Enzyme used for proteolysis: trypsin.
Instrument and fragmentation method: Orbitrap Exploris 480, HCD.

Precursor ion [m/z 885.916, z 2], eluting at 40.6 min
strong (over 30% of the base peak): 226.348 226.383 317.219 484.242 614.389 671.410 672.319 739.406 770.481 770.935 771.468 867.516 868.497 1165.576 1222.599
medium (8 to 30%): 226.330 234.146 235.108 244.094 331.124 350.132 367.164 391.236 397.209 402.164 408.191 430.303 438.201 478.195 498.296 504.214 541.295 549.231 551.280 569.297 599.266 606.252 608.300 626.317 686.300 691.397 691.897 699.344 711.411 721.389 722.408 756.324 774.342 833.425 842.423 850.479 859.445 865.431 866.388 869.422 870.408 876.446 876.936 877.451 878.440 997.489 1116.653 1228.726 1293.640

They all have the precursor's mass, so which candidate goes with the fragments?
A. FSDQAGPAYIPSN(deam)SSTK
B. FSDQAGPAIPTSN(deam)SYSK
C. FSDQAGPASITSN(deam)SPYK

Option B: FSDQAGPAIPTSN(deam)SYSK. Number of matched b and y ions: 10 for A, 15 for B and 10 for C.

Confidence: 0.99
Fragment annotation: 234.146 y2 +SK; 397.209 y3 +Y; 484.242 y4 +S; 599.266 y5 +N(deam); 686.300 y6 +S; 997.489 y9 +IPT; 1165.576 y11 +PA; 1222.599 y12 +G; 1293.640 y13 +A; 235.108 b2 +FS; 350.132 b3 +D; 478.195 b4 +Q; 549.231 b5 +A; 606.252 b6 +G; 774.342 b8 +PA; 866.388 y8-H2O; 756.324 b8-H2O; 869.422 b9-H2O; 870.408 b9-NH3; 331.124 int(SDQ); 402.164 int(SDQA)